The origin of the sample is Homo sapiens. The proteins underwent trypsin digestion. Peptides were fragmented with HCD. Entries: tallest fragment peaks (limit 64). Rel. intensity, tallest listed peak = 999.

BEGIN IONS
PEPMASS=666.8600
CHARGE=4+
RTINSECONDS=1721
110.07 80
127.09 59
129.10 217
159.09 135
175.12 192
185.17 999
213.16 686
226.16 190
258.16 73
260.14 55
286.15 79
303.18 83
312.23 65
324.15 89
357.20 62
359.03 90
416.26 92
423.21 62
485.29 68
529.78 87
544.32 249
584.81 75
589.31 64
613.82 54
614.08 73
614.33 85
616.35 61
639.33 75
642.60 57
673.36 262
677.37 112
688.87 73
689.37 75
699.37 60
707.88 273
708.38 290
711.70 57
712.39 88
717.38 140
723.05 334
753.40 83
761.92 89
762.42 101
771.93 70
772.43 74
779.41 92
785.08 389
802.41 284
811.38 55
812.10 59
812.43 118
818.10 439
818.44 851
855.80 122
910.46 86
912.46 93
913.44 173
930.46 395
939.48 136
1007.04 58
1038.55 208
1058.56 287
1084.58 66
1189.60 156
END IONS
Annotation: y1 +R (175.12), y2 +Q (303.18), y3 +L (416.26), y4 +Q (544.32), y5 +E (673.36), y6 +E (802.41), y7 +Q (930.46), y8 +K (1058.56), y8++ (529.78), y9 +M (1189.60), y11++ +PK (707.88), y12++ +K (771.93), y16+++ (677.37), y17+++ +H (723.05), y18+++ +W (785.08), y19+++ +V (818.10), y20+++ +L (855.80), b2 +VL (213.16), b3 +V (312.23), y2-NH3 (286.15), y7-H2O (912.46), y7-NH3 (913.44), y11-NH3++ (699.37), y16-NH3++ (1007.04), a2 (185.17), KP internal (226.16), KM internal (260.14), WH internal (324.15), PKM internal (357.20), VWH internal (423.21), KPKM internal (485.29), immonium H (110.07), immonium W (159.09), y11++ isotope (708.38), y12++ isotope (772.43), y19+++ isotope (818.44)
Putative IDs: {"VLVWHTRTEKPKMKQEEQLQR": "fairly high, 90%"}
Mods: none | Elemental formula: C117H194N36O33S | Precursor mass error: -8.3 ppm | Share of listed intensity explained: 76% | Backbone bonds with an ion: 16 of 20 | Order not shown by the fragments: T6-E9, P11-K12